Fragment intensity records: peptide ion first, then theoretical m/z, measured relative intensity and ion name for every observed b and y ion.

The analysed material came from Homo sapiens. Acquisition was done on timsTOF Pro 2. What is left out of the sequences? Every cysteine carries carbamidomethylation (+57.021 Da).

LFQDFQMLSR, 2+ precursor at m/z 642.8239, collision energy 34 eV
896.429(100) [y7]
506.276(76) [y4]
504.245(69) [b4]
262.151(60) [y2]
389.218(60) [b3]
261.160(55) [b2]
634.334(55) [y5]
781.403(37) [y6]
1024.488(31) [y8]
651.314(29) [b5]
1171.556(23) [y9]

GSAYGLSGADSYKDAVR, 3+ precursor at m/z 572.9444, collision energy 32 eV
751.368(100) [y14(2+)]
584.783(81) [y11(2+)]
669.836(68) [y13(2+)]
641.325(58) [y12(2+)]
345.224(50) [y3]
436.183(50) [b5]
477.238(42) [y8(2+)]
216.098(41) [b3]
838.442(39) [y7]
460.251(38) [y4]
751.410(38) [y6]
541.267(37) [y10(2+)]
376.208(36) [y6(2+)]
786.886(33) [y15(2+)]
379.161(30) [b4]
588.346(30) [y5]
512.757(29) [y9(2+)]
1081.527(20) [y10]
953.469(20) [y8]
1168.559(17) [y11]
1024.506(15) [y9]
549.267(2) [b6]

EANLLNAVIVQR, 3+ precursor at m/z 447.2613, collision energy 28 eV
515.330(100) [y4]
428.214(43) [b4]
402.246(37) [y3]
685.436(24) [y6]
799.478(22) [y7]
614.398(21) [y5]
315.130(18) [b3]
726.378(16) [b7]
343.221(16) [y6(2+)]
400.243(16) [y7(2+)]
912.562(13) [y8]
825.446(11) [b8]
655.341(10) [b6]
541.298(4) [b5]

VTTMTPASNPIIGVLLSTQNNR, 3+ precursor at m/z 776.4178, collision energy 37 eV
719.343(100) [y6]
948.021(90) [y18(2+)]
903.424(90) [b9]
403.205(88) [y3]
832.427(71) [y7]
631.312(48) [b6]
945.511(40) [y8]
1101.601(21) [y10]

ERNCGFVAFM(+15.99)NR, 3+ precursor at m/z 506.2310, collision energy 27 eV
617.246(100) [b5]
382.661(88) [b6(2+)]
654.303(72) [y5]
583.266(70) [y4]
541.248(45) [b9(2+)]
616.271(41) [y10(2+)]
764.314(35) [b6]
863.383(34) [b7]
934.420(32) [b8]
436.197(25) [y3]
900.440(24) [y7]
560.225(19) [b4]
753.371(19) [y6]

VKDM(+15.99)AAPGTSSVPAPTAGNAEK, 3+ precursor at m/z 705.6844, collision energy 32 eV
478.246(100) [y10(2+)]
955.484(81) [y10]
690.342(31) [y7]
531.250(29) [b11(2+)]
487.734(29) [b10(2+)]
664.829(26) [b14(2+)]
394.201(26) [y8(2+)]
786.381(22) [b8]
347.193(22) [y3]
561.270(22) [b5]
444.218(22) [b9(2+)]
729.360(20) [b7]
632.307(20) [b6]
1160.562(19) [b12]
787.394(12) [y8]
1061.493(12) [b11]
887.429(11) [b9]
858.432(2) [y9]

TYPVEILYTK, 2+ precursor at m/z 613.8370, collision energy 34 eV
962.556(100) [y8]
248.160(84) [y2]
766.435(70) [y6]
411.224(56) [y3]
816.450(50) [b7]
637.392(49) [y5]
865.503(46) [y7]
265.118(44) [b2]
703.366(28) [b6]

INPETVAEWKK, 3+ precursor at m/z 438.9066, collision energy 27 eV
544.293(100) [y9(2+)]
661.367(90) [y5]
590.330(53) [y4]
990.525(46) [y8]
461.287(44) [y3]
861.483(42) [y7]
601.314(41) [y10(2+)]
275.208(35) [y2]
1087.578(30) [y9]
555.277(29) [b5]
760.435(26) [y6]

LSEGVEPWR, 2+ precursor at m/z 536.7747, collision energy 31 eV
458.251(100) [y3]
743.383(97) [y6]
387.187(93) [b4]
587.294(92) [y4]
872.426(71) [y7]
959.458(65) [y8]
361.198(56) [y2]
686.362(35) [y5]

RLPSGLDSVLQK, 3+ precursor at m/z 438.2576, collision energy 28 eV
270.192(100) [b2]
430.248(93) [y8(2+)]
388.255(92) [y3]
511.299(84) [b5]
454.277(58) [b4]
739.410(57) [b7]
689.383(56) [y6]
574.356(55) [y5]

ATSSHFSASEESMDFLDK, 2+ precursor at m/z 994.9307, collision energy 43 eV
631.283(100) [b6]
1505.646(84) [y13]
484.215(65) [b5]
637.319(60) [y5]
876.385(41) [b9]
522.292(40) [y4]
1358.578(33) [y12]
1005.427(27) [b10]

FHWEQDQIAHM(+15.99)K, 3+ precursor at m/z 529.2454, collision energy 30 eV
502.244(100) [y4]
372.197(87) [y6(2+)]
285.135(84) [b2]
431.207(71) [y3]
294.148(69) [y2]
728.315(61) [b5]
743.387(59) [y6]
843.342(57) [b6]
600.257(54) [b4]
615.328(46) [y5]
471.214(39) [b3]
971.401(37) [b7]
858.414(13) [y7]